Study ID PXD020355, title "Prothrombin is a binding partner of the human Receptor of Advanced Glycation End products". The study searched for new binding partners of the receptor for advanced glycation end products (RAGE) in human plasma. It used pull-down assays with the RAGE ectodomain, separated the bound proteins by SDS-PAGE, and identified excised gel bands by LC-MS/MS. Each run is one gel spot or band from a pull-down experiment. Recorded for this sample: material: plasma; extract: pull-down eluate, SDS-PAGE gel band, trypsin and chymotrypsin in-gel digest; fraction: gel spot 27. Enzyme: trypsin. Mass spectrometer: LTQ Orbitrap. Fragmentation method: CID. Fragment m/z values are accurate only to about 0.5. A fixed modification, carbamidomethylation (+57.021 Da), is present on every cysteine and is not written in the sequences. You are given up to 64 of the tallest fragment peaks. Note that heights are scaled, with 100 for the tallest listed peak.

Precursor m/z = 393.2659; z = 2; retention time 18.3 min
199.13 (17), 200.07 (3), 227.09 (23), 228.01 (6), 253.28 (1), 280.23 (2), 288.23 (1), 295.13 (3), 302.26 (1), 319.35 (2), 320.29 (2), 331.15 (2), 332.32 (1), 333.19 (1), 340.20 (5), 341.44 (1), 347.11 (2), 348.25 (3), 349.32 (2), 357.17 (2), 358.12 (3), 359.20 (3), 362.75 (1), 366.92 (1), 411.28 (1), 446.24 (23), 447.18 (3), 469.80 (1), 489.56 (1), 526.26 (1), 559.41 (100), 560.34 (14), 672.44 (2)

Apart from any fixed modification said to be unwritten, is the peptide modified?
None.

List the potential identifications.
1. LLLASLR | very high

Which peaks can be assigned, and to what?
559.41,y5+
227.09,b2+
446.24,y4+
199.13,a2+
560.34,y5+ isotope
340.20,b3+
447.18,y4+ isotope
358.12,y3-NH3+
280.23,y5++
357.17,y3-H2O+
672.44,y6+
411.28,b4+
288.23,y2+

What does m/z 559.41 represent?
Assignment for m/z 559.41: y5+, i.e. the last 5 residues (LASLR), charge 1+.

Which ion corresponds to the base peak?
m/z 559.41 is labelled y5+, which refers to the last 5 residues (LASLR), charge 1+.

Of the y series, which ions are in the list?
y2, y4, y5 and y6.